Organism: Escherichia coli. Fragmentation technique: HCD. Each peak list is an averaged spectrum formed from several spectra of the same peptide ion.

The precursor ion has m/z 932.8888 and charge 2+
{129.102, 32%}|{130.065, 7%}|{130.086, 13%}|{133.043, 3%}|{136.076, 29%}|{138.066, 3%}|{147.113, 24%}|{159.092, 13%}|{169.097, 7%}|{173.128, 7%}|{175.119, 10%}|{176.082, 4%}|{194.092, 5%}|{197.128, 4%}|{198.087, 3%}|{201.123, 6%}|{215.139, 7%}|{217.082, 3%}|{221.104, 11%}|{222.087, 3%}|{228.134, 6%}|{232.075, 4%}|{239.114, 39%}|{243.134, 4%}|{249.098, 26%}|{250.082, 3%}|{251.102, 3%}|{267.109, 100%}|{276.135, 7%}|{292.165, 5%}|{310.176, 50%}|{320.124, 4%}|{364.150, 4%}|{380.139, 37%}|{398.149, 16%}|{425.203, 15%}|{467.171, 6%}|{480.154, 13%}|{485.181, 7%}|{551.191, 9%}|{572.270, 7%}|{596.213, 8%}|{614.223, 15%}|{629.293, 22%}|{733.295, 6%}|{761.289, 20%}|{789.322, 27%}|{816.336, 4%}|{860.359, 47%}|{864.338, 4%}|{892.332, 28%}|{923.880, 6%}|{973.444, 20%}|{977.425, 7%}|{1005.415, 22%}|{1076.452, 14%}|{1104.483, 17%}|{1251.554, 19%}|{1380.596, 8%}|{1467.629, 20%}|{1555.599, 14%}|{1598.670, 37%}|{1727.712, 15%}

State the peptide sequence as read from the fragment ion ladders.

The precursor at m/z 932.8888, charge 2+, has a neutral mass of 1863.763 Da.

The y ladder begins at 19.018 (water plus a proton) and is read from the C-terminus:
y1 147.113: +128.095 = K
y2 310.176: +163.063 = Y
y3 425.203: +115.027 = D
y4 572.270: +147.067 = F
y5 629.293: +57.023 = G
y 789.322: +160.029 = possibly C + G
y 860.359: +71.037 = A
y 973.444: +113.085 = L/I
y 1104.483: +131.039 = M
y 1251.554: +147.071 = F
y 1380.596: +129.042 = E
y 1467.629: +87.033 = S
y 1598.670: +131.041 = M
y 1727.712: +129.042 = E
Step from the last y ion to MH+: 137.06 = H

b ladder as read from the N-terminus, with a proton (1.007) as the base:
b2 267.109: +266.102 = possibly E + H
b3 398.149: +131.040 = M
b4 485.181: +87.032 = S
b5 614.223: +129.042 = E
b6 761.289: +147.066 = F
b7 892.332: +131.043 = M
b8 1005.415: +113.083 = L/I
b9 1076.452: +71.037 = A
b 1555.599: +479.147 = an open gap
Beyond the last b ion, up to the whole peptide (MH+, less water): 291.16 = possibly K + Y

Combined: HEMSEFMLA<gap 160.029>GFDYK. These steps give only the mass of each gap. Read L as L or I.

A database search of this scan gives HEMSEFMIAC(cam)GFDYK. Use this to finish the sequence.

The gap of 160.029 is C(cam), calculated 160.031.
Whole peptide: calculated 1863.763 Da, measured 1863.763.

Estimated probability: 99%
Peak assignments: {"y1-H2O": 129.102, "y1-NH3": 130.086, "immonium C(cam)": 133.043, "immonium Y": 136.076, "y1": 147.113, "int(SE)": 217.082, "int(AC(cam))": 232.075, "a2": 239.114, "b2-H2O": 249.098, "b2": 267.109, "y2-H2O": 292.165, "y2": 310.176, "int(GFD)": 320.124, "int(SEF)": 364.150, "b3-H2O": 380.139, "b3": 398.149, "y3": 425.203, "b4-H2O": 467.171, "int(C(cam)GFD)": 480.154, "b4": 485.181, "y4": 572.270, "b5-H2O": 596.213, "b5": 614.223, "y5": 629.293, "a6": 733.295, "b6": 761.289, "y6": 789.322, "y7": 860.359, "a7": 864.338, "b7": 892.332, "prec-H2O^2+": 923.880, "y8": 973.444, "a8": 977.425, "b8": 1005.415, "b9": 1076.452, "y9": 1104.483, "y10": 1251.554, "y11": 1380.596, "y12": 1467.629, "b13": 1555.599, "y13": 1598.670, "y14": 1727.712}